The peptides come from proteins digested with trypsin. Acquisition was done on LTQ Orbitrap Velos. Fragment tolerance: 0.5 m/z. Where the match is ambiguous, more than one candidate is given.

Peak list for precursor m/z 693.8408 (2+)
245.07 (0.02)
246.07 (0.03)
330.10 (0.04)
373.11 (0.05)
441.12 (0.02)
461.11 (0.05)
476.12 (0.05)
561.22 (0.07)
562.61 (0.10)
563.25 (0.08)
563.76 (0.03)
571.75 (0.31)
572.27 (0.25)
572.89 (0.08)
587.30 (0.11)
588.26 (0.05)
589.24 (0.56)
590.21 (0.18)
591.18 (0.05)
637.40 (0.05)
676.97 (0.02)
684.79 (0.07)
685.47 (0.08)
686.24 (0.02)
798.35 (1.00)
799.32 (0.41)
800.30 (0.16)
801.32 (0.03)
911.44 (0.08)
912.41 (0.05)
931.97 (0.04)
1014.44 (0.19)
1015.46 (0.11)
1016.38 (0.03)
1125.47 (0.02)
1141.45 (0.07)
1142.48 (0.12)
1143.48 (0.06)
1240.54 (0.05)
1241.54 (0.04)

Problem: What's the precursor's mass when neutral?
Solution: By the relation M = (m/z − 1.00728) × 2, M is 1385.667 Da.

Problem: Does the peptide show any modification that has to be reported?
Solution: No, there is none to report.

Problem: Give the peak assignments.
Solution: b2+ (245.07) | y2+ (246.07) | b3+ (373.11) | b4+ (476.12) | a5+ (561.22) | y10-H2O++ or y10-NH3++ (563.25) | y10++ (571.75) | y5+ (587.30) | y5+ isotope (588.26) | b5+ (589.24) | b5+ isotope (590.21) | y11++ (637.40) | parent-H2O++ (684.79) | b6+ (686.24) | y7+ (798.35) | y7+ isotope (799.32) | y8+ (911.44) | y8+ isotope (912.41) | y9+ (1014.44) | y9+ isotope (1015.46) | y10-NH3+ (1125.47) | b10+ (1141.45) | y10+ (1142.48) | y10+ isotope (1143.48) | b11+ (1240.54) | b11+ isotope (1241.54)

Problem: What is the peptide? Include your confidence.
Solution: {"LMQCLPNPEDVK": "high, 99%"}